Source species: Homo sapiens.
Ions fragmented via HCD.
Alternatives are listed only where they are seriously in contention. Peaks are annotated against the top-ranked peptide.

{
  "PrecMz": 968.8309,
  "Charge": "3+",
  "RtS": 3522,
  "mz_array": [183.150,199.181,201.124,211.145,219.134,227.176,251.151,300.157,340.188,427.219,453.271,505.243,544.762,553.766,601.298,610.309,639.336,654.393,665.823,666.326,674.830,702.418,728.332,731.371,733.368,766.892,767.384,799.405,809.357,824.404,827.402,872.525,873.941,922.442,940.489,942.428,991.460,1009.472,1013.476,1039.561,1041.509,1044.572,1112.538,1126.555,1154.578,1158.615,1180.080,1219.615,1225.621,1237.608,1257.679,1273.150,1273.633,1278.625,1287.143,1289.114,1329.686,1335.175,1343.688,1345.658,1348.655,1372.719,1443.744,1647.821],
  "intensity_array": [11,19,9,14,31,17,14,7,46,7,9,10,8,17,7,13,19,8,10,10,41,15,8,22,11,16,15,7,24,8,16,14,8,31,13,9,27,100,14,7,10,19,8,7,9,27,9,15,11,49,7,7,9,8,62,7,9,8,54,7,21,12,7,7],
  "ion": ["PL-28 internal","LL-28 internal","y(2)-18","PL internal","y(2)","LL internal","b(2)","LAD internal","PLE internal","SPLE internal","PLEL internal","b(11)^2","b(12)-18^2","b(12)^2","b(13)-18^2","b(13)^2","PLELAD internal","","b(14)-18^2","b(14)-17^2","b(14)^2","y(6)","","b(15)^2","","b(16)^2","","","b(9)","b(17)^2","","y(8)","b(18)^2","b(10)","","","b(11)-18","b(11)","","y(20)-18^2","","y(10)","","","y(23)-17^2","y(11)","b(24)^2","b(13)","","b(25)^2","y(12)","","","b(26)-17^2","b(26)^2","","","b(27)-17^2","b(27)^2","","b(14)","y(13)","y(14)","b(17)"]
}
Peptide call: HLGSQGGGDLSPLELADVNGDGLRDVLLS - 99%
Mods: none; Elemental formula: C123H202N36O45; Monoisotopic mass: 2903.4625 Da; Mass error: +2.9 ppm; Backbone bonds with an ion: 18 of 28; Source protein: Protein FAM234B (FAM234B, A2RU67); Position in protein: 139-167; Taxon: Homo sapiens; Observed mass: 2903.471 Da